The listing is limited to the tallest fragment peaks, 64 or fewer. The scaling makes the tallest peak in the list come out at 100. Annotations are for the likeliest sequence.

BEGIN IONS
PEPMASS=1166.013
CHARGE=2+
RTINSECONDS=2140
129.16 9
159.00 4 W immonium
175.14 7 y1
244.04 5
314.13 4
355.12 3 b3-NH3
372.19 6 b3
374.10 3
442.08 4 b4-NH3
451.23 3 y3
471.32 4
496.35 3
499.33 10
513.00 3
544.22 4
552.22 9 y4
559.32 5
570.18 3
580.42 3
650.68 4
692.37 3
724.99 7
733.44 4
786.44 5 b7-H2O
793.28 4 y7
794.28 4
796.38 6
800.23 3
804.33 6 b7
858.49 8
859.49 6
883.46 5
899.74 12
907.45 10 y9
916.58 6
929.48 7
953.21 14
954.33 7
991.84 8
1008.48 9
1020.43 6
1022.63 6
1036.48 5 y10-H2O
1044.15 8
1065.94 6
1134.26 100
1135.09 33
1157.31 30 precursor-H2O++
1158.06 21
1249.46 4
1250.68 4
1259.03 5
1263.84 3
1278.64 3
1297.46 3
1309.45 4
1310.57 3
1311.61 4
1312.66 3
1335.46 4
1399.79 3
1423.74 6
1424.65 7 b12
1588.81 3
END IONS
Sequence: KGWSESEQSEEFGGGIATM(ox)ER
Confidence in the match: 90%
Competing matches: n/a
Formula: C97H147N27O38S
Calculated monoisotopic mass: 2330.0121 Da
Intensity explained: 20%
Cleavages seen: 7 of 20
Protein match: LIM domain and actin-binding protein 1 (Lima1, Q9ERG0)
Location: 612-632
Organism: Mus musculus

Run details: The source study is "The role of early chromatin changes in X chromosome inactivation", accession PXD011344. Source species: Mus musculus. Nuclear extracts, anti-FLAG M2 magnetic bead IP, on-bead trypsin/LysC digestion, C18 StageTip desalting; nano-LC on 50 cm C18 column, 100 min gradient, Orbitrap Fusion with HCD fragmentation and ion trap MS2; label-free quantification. Enzymatic digestion was performed using trypsin. The mass spectrometer used was Orbitrap Fusion, with HCD as the fragmentation method. The fragment scans are low resolution (about ±0.5 m/z).